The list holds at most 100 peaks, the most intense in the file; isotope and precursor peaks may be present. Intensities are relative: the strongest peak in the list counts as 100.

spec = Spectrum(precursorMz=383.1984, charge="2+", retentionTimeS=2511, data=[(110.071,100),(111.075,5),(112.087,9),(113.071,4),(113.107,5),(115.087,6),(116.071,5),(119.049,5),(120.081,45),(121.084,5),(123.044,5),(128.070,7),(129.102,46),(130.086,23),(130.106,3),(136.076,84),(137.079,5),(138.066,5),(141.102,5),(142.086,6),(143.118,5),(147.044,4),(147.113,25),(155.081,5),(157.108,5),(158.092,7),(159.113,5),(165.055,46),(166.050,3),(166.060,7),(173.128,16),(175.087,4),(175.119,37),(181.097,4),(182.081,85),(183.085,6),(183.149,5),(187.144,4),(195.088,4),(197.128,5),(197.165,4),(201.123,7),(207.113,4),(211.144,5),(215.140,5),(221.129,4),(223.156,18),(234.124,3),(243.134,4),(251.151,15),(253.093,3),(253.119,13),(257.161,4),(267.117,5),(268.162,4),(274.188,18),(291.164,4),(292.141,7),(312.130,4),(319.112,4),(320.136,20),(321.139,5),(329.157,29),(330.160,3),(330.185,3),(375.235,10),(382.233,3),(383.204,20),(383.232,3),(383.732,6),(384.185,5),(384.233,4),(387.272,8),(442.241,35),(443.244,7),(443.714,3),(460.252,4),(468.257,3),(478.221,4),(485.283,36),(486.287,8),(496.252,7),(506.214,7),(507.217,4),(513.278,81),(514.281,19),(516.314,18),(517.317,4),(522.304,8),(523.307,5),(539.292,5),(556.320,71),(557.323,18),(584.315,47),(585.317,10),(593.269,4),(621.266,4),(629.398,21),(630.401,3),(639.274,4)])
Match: RGDLAAY
Certainty: leaning
Peak labels:
182.08 y_1
253.12 y_2
329.16 b_3
442.24 b_4
513.28 b_5
584.32 b_6
312.13 b_3-NH3
496.25 b_5-NH3
485.28 a_5
556.32 a_6
112.09 immonium R-NH3
136.08 immonium Y
137.08 immonium Y isotope
183.09 y_1 isotope
330.16 b_3 isotope
443.24 b_4 isotope
486.29 a_5 isotope
514.28 b_5 isotope
557.32 a_6 isotope
585.32 b_6 isotope

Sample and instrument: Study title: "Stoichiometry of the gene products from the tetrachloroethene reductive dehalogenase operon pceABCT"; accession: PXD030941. The sample comes from Dehalobacter restrictus. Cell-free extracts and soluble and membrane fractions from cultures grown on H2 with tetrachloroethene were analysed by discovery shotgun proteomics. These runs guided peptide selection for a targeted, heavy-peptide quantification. The protein sample was treated with trypsin for digestion. The measurements used Orbitrap Exploris 480 as the mass spectrometer and HCD for fragmentation.